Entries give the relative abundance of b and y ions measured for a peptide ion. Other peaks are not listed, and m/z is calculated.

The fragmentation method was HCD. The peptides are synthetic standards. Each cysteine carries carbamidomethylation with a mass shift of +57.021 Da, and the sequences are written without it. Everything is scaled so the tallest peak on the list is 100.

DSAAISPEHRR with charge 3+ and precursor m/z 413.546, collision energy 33
175.119 100 y1
203.066 17 b2
234.643 17 y3^2+
347.691 21 y5^2+
391.207 48 y6^2+
447.749 67 y7^2+
483.267 76 y8^2+
518.786 62 y9^2+
694.374 17 y5

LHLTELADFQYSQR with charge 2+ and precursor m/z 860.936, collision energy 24
175.119 6 y1
251.150 100 b2
303.178 3 y2
364.234 59 b3
390.210 8 y3
465.282 15 b4
553.273 10 y4
594.325 25 b5
681.331 11 y5
707.409 27 b6
778.446 20 b7
804.394 51 y13^2+
828.400 22 y6
893.473 10 b8
943.427 28 y7
1014.464 53 y8
1040.541 7 b9
1127.548 39 y9
1168.600 6 b10
1256.591 30 y10
1331.663 8 b11
1357.638 74 y11
1470.722 95 y12

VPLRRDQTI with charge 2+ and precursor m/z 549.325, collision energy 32
132.102 11 y1
197.128 12 b2
233.150 9 y2
369.224 100 b6^2+
433.254 18 b7^2+
483.778 15 b8^2+
499.791 33 y8^2+
632.336 11 y5
737.442 7 b6

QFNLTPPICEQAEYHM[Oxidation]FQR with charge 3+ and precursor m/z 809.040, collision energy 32
175.119 8 y1
276.134 12 b2
303.178 4 y2
367.674 2 y5^2+
390.177 11 b3
449.205 3 y6^2+
450.246 5 y3
503.261 3 b4
597.281 10 y4
604.309 2 b5
613.275 2 y9^2+
734.340 6 y5
757.811 5 y11^2+
862.880 16 y13^2+
897.404 8 y6
911.406 100 y14^2+
961.930 8 y15^2+
1018.472 2 y16^2+
1026.446 6 y7
1097.483 5 y8
1225.542 5 y9
1354.584 3 y10
1514.615 4 y11
1724.752 3 y13

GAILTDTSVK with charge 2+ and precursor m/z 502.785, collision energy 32
129.066 7 b2
147.113 6 y1
242.150 44 b3
246.181 6 y2
333.213 7 y3
355.234 3 b4
382.213 1 y7^2+
434.261 20 y4
438.755 1 y8^2+
456.282 1 b5
549.288 17 y5
571.309 1 b6
650.336 100 y6
763.420 97 y7
876.504 11 y8

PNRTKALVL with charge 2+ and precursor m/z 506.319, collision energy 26
132.102 1 y1
212.103 1 b2
231.170 9 y2
299.177 1 b5^2+
334.696 2 b6^2+
368.204 2 b3
391.238 21 b7^2+
440.772 100 b8^2+
469.252 1 b4
597.347 4 b5
668.384 5 b6
781.468 14 b7
880.536 1 b8
914.578 1 y8

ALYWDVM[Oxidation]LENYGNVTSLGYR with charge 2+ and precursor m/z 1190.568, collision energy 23
175.119 9 y1
338.182 6 y2
348.192 17 b3
395.204 100 y3
508.288 27 y4
534.271 10 b4
595.320 54 y5
649.298 19 b5
696.367 76 y6
748.366 30 b6
795.436 10 y7
895.402 30 b7
909.479 29 y8
966.500 94 y9
1008.486 53 b8
1016.975 55 y17^2+
1098.507 44 y18^2+
1129.564 37 y10
1137.529 40 b9
1243.607 50 y11
1251.571 20 b10
1372.649 39 y12
1414.635 36 b11
1485.733 25 y13
1632.769 18 y14
1684.768 19 b14
1731.837 7 y15

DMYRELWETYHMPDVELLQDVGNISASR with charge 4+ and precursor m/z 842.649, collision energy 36
175.119 37 y1
262.151 10 y2
333.188 15 y3
420.220 40 y4
533.304 13 y5
647.347 22 y6
704.369 100 y7
762.832 49 b11^2+
803.437 45 y8
808.366 9 b6
828.353 34 b12^2+
918.464 50 y9
934.393 36 b14^2+
983.927 23 b15^2+
994.445 13 b7
1046.522 34 y10
1048.448 57 b16^2+
1104.990 15 b17^2+
1123.488 13 b8
1159.607 7 y11
1224.535 11 b9
1387.599 29 b10
1524.658 12 b11
1655.698 22 b12

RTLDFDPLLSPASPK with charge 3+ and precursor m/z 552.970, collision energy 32
147.113 2 y1
186.124 1 b3^2+
243.637 1 b4^2+
244.166 22 y2
250.147 8 y5^2+
258.156 1 b2
293.663 2 y6^2+
317.171 1 b5^2+
331.198 10 y3
371.240 4 b3
374.685 4 b6^2+
402.235 2 y4
423.211 20 b7^2+
455.274 12 y9^2+
479.753 1 b8^2+
486.267 28 b4
499.287 34 y5
536.295 1 b9^2+
579.811 1 b10^2+
586.320 46 y6
586.322 46 y11^2+
633.336 17 b5
699.404 55 y7
748.362 100 b6
812.488 10 y8
845.415 14 b7
909.540 8 y9
958.499 23 b8
1024.567 1 y10
1071.583 1 b9
1158.615 1 b10

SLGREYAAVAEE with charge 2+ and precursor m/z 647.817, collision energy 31
148.060 45 y1
201.123 3 b2
258.145 1 b3
277.103 25 y2
348.140 25 y3
389.198 3 b7^2+
414.246 4 b4
424.717 24 b8^2+
447.209 5 y4
474.251 23 b9^2+
509.769 6 b10^2+
518.246 2 y5
543.289 4 b5
604.301 1 y11^2+
706.352 7 b6
777.389 19 b7
848.426 98 b8
947.495 100 b9
1018.532 75 b10
1094.511 5 y10
1147.574 16 b11